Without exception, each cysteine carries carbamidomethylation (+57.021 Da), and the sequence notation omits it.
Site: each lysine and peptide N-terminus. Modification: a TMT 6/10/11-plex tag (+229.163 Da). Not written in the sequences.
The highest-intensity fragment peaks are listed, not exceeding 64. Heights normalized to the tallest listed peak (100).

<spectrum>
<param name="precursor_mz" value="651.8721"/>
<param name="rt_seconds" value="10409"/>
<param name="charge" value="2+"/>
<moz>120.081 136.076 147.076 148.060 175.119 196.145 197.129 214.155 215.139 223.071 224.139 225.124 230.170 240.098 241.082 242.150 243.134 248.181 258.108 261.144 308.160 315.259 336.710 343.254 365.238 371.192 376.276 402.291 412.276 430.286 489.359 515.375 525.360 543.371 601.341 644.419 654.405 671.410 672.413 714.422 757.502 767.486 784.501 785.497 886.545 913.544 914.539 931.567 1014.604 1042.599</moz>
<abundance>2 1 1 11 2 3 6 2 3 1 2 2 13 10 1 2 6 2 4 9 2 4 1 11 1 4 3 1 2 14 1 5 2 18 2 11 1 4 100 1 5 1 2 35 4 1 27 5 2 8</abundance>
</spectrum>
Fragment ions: 672.413 is b4, 785.497 is b5, 914.539 is b6, 543.371 is b3, 430.286 is b2, 230.170 is whole tag, 148.060 is y1, 343.254 is b1, 644.419 is a4, 240.098 is internal EQ-H2O, 261.144 is y2, 1042.599 is b7, 243.134 is y2-H2O, 757.502 is a5, 515.375 is a3, 258.108 is internal EQ, 371.192 is y3-H2O, 315.259 is a1, 886.545 is a6, 214.155 is internal QL-CO, 1014.604 is a7, 525.360 is b3-H2O, 242.150 is internal QL, 412.276 is b2-H2O, 767.486 is b5-H2O, 402.291 is a2, 654.405 is b4-H2O
Suggested sequence: LSLEIEQLE
Probability: 0.99
Modified residues: only the fixed ones
Elemental formula: C55[13C]4H100N11[15N]O20
Calculated mass: 1301.7281 Da
Error: +1.2 ppm
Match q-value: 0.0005
From protein: C4b-binding protein alpha chain (C4BPA, P04003)
Position in protein: 574-582
Order not shown by the fragments: none

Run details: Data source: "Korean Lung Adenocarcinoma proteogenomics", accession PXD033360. Source organism: Homo sapiens. Recorded for this sample: material: lung tissue; clinical group: never-smoker lung adenocarcinoma without EGFR or ALK alteration; extract: tryptic peptides, high-pH reversed-phase fraction, global proteome; fraction: 8. For digestion, trypsin was used. The fragmentation method was HCD, and the measurements were made on Q Exactive.